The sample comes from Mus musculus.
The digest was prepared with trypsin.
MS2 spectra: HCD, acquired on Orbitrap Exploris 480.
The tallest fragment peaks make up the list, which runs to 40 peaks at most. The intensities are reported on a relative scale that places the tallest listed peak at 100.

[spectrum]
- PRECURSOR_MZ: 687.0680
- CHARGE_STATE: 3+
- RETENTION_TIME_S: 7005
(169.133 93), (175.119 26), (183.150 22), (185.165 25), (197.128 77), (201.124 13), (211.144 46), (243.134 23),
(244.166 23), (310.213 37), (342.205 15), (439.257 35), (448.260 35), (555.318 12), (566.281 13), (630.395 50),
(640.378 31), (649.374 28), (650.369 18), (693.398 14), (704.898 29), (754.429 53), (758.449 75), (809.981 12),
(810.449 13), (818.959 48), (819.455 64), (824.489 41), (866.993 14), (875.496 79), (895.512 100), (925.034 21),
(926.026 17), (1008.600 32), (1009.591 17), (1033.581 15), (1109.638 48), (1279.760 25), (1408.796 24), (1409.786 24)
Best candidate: IPVLEVEGLTIHQSLAIAR
Certainty: confident
Runners-up: none
Modified residues: none
Elemental formula: C93H159N25O27
Error: -0.8 ppm
Protein: Hematopoietic prostaglandin D synthase (Hpgds, Q9JHF7)
Position in protein: 51-69
Organism: Mus musculus
Neutral mass: 2058.182 Da
Order not fixed by the main ion series: G8-L9, S14-A18
Identified fragments: 175.12 = y1, 630.40 = y6, 758.45 = y7, 895.51 = y8, 448.26 = y8++, 1008.60 = y9, 1109.64 = y10, 555.32 = y10++, 1279.76 = y12, 640.38 = y12++, 1408.80 = y13, 704.90 = y13++, 754.43 = y14++, 818.96 = y15++, 875.50 = y16++, 925.03 = y17++, 649.37 = y18+++, 211.14 = b2, 310.21 = b3, 439.26 = y8-H2O++, 810.45 = y15-NH3++, 866.99 = y16-NH3++, 819.46 = b8-H2O, 1033.58 = b10-H2O, 183.15 = a2, 169.13 = internal PV-CO, 197.13 = internal PV, 201.12 = internal SL, 243.13 = internal LE, 342.21 = internal VLE